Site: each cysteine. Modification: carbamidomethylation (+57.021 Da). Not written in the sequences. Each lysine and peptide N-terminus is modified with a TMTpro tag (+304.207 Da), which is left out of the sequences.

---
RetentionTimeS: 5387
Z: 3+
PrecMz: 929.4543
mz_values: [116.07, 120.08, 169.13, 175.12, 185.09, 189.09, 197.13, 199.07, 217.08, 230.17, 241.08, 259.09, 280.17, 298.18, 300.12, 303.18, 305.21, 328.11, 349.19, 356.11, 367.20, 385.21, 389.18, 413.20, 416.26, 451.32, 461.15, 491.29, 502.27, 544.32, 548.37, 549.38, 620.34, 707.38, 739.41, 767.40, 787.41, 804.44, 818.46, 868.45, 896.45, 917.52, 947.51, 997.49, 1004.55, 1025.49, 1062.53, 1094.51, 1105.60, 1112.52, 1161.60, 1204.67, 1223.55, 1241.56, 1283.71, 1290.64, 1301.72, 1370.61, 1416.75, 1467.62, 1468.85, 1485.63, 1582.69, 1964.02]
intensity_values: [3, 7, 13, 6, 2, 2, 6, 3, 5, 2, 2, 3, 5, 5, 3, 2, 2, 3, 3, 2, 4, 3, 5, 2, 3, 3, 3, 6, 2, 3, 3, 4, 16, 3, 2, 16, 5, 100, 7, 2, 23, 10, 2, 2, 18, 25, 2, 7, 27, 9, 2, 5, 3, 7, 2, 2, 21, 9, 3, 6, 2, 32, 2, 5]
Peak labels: y1 +R 175.12, y2 +Q 303.18, y3 +L 416.26, y4 +Q 544.32, y5 +Y 707.38, y6 +P 804.44, y7 +I 917.52, y8 +S 1004.55, y9 +T 1105.60, y10 +V 1204.67, y11 +P 1301.72, y12 +D 1416.75, b1 +W 491.29, b2 +E 620.34, b3 +F 767.40, b4 +E 896.45, b5 +E 1025.49, b6 +S 1112.52, b7 +E 1241.56, b8 +E 1370.61, b9 +D 1485.63, b10 +P 1582.69, y6-NH3 787.41, y11-H2O 1283.71, b6-H2O 1094.51, b7-H2O 1223.55, b9-H2O 1467.62, a3 739.41, a4 868.45, a5 997.49, int. PV-CO 169.13, int. TS 189.09, int. PV 197.13, int. ES-H2O 199.07, int. ES 217.08, int. EE-H2O 241.08, int. EE 259.09, int. PVT-H2O 280.17, int. PVT 298.18, int. PVTS 385.21, int. PYQ 389.18, int. DPVT 413.20, int. SEED 461.15, int. IPYQ 502.27, immonium F 120.08, cleaved tag 305.21
Rank 1: WEFEESEEDPVTSIPYQLQR
Estimated probability: 99%
Elemental formula: C119[13C]7H185N27[15N]2O42
Mass error: +0.1 ppm
Cleavages seen: 19 of 19
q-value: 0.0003
Precursor neutral mass: 2785.341 Da

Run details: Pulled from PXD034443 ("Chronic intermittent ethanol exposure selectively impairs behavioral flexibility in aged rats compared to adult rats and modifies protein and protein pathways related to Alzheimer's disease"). organism=Rattus norvegicus. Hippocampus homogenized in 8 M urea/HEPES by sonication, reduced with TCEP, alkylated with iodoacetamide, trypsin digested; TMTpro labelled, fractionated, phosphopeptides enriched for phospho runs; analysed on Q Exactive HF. Conditions of this sample: material: hippocampus; time: young adult (8 weeks old at start); tmt mix: ethanol gavage and water gavage rats; fraction: 15. Enzyme used for proteolysis: trypsin. Acquisition instrument: Q Exactive HF.